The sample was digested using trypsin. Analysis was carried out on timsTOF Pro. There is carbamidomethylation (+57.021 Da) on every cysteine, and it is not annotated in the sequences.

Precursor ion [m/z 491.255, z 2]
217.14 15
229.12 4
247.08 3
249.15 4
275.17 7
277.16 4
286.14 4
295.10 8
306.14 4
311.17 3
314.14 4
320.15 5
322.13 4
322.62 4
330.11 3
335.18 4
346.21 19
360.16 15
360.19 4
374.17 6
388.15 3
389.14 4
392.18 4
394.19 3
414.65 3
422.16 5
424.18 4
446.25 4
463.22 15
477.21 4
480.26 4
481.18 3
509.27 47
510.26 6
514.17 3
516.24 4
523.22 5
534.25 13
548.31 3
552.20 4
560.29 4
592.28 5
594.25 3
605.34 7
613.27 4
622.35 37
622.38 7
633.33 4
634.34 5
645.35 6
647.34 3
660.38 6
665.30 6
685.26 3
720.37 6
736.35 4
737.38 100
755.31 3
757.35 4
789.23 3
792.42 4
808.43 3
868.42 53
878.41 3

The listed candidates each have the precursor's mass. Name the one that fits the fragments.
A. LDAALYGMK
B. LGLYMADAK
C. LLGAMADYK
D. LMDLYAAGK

LMDLYAAGK, choice D. b and y ions matched: 4 for A, 1 for B, 2 for C and 7 for D.

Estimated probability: 99%
Peaks accounted for:
217.14 → a2
229.12 → internal DL
275.17 → y3
306.14 → internal YAA
346.21 → y4
360.16 → b3
392.18 → internal DLY
509.27 → y5
622.35 → y6
737.38 → y7
868.42 → y8